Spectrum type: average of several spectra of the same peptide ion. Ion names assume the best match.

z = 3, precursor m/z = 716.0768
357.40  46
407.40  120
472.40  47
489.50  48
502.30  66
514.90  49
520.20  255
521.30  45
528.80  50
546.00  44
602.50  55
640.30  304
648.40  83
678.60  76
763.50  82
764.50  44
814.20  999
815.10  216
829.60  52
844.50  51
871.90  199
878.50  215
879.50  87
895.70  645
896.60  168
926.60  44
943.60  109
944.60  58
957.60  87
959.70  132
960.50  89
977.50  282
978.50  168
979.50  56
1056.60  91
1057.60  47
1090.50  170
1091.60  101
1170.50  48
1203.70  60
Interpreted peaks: y3 +PYK at 407.40; y5 +IK at 648.40; y6 +D at 763.50; y7 +D at 878.50; y8 +V at 977.50; y8 2+ at 489.50; y9 +I at 1090.50; y9 2+ at 546.00; y10 +L at 1203.70; y10 2+ at 602.50; y14 2+ at 814.20; y15 2+ +Y at 895.70; y16 2+ +K at 959.70; y16 3+ at 640.30; y17 3+ +D at 678.60; b3 +LDK at 357.40; b4 +Y at 520.20; b7 +PLN at 844.50; b8 +V at 943.60; b8 2+ at 472.40; b9 +L at 1056.60; b9 2+ at 528.80; b4-H2O at 502.30; b8-NH3 at 926.60; b4 isotope at 521.30; y6 isotope at 764.50; y7 isotope at 879.50; b8 isotope at 944.60; y8 isotope at 978.50; b9 isotope at 1057.60; y9 isotope at 1091.60
Match: LDKYPLNVLIVDDIKPYK, firm
Formula: C102H164N22O28
Monoisotopic mass: 2145.2085 Da
Explained intensity: 83%
Protein's organism: Escherichia coli
Order not shown by the fragments: P5-N7, I14-K15, P16-K18

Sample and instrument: The material is from Escherichia coli. Ion dissociation was performed by CID. Expect fragment mass errors of up to 0.5 m/z.